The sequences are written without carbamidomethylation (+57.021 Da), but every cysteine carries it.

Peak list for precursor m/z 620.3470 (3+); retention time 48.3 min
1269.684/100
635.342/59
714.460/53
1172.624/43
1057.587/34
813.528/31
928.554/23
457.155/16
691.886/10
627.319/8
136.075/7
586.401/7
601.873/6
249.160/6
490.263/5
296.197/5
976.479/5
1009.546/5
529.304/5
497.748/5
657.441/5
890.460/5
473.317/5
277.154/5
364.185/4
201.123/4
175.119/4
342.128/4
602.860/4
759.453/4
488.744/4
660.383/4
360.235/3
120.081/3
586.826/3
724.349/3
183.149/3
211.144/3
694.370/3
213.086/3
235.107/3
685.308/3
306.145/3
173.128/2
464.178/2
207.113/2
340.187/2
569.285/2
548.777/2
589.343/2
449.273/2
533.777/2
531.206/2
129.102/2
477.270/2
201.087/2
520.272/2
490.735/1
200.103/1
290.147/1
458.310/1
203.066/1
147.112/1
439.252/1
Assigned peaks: y1 +R = 175.119, y3 +GK = 360.235, y4 +L = 473.317, y5 +I = 586.401, y6 +A = 657.441, y7 +G = 714.460, y8 +V = 813.528, y9 +D = 928.554, y10 +E = 1057.587, y10++ = 529.304, y11 +D = 1172.624, y12 +P = 1269.684, y12++ = 635.342, y13++ +L = 691.886, b2 +LS = 201.123, b4 +LY = 477.270, b3-H2O = 296.197, a2 = 173.128, a4 = 449.273, int LP-CO = 183.149, int LP = 211.144, int PD = 213.086, int LY-CO = 249.160, int LY = 277.154, int PDE = 342.128, int SLY = 364.185, int PDED = 457.155, immonium Y = 136.075
Hits:
#1 LSLYLPDEDVGAILGKR 99%
Modified residues: none; Precursor error: -0.5 ppm; Neutral mass: 1858.019 Da; Order not fixed by the main ion series: L1-S2, L3-Y4, G15-K16

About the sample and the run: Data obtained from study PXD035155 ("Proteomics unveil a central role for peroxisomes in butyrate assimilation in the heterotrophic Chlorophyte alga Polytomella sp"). This sample is of Polytomella sp. SAG 198.80 origin. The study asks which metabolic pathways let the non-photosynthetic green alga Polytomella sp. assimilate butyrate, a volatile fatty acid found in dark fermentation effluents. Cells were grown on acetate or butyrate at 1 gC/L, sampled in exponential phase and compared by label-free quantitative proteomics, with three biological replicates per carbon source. Conditions of this sample: strain: SAG 198.80; material: cells; medium: HAP medium with acetate (1 gC/L); time: exponential growth phase. Protein cleavage by trypsin. The measurements were made on Q Exactive HF.